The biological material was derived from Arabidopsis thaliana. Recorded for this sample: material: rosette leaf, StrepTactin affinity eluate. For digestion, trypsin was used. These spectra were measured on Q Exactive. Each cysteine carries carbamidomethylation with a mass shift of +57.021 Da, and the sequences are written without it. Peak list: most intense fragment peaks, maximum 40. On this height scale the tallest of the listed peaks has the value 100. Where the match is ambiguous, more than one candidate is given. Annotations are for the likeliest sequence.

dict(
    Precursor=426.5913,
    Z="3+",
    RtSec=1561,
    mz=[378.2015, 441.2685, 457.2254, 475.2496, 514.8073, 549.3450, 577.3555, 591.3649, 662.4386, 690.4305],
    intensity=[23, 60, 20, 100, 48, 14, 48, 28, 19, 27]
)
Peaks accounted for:
* 378.20 = y4
* 475.25 = y5
* 577.36 = b6
* 690.43 = b7
* 662.44 = a7
Best hit: VLGHGLLLPGSSK (probable)
Formula: C58H100N16O16
Theoretical neutral mass: 1276.7503 Da
Intensity explained: 56%
Residues whose order the peaks leave open: V1-L6, G10-K13